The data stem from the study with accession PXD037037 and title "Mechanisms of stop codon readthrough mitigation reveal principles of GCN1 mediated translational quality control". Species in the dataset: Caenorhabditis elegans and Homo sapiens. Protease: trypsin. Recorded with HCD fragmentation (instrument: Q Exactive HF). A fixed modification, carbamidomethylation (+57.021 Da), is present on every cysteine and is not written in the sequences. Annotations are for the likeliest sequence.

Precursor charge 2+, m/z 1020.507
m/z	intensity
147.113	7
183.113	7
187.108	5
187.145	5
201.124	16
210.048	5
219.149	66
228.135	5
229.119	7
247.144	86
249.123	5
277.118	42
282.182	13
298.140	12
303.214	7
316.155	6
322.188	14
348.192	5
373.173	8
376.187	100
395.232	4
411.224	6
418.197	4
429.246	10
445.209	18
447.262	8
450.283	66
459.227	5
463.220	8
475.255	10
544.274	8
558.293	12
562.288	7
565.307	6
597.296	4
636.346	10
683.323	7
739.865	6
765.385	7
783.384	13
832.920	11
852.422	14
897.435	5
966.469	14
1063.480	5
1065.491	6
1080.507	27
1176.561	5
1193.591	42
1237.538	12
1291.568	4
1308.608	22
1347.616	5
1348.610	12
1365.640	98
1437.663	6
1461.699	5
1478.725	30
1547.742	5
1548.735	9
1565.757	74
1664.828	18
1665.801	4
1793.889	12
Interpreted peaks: y1 +K 147.113 | y2 +R 303.214 | y3 +F 450.283 | y4 +D 565.307 | y5 +A 636.346 | y6 +E 765.385 | y7 +S 852.422 | y8 +N 966.469 | y9 +N 1080.507 | y10 +L 1193.591 | y10^2 597.296 | y11 +D 1308.608 | y12 +G 1365.640 | y12^2 683.323 | y13 +L 1478.725 | y13^2 739.865 | y14 +S 1565.757 | y14^2 783.384 | y15 +V 1664.828 | y15^2 832.920 | y16^2 +E 897.435 | b2 +VF 247.144 | b3 +E 376.187 | b4 +V 475.255 | b5 +S 562.288 | y9-NH3 1063.480 | y10-NH3 1176.561 | y12-NH3 1348.610 | y13-NH3 1461.699 | y14-H2O 1547.742 | y14-NH3 1548.735 | b5-H2O 544.274 | a2 219.149 | a3 348.192 | a4 447.262 | internal SL-H2O 183.113 | internal VS 187.108 | internal SL 201.124 | internal LN 228.135 | internal EV 229.119 | internal FE-CO 249.123 | internal FE 277.118 | internal SLGD 373.173 | internal FEVS 463.220
Call: VFEVSLGDLNNSEADFRK
How sure: confident
Other possibilities: none in contention
Modifications: none | Elemental formula: C89H138N24O31 | Intensity explained: 85% | Bonds covered: 16 of 17 | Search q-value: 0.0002 | Protein's organism: Caenorhabditis elegans | Order not shown by the fragments: V1-F2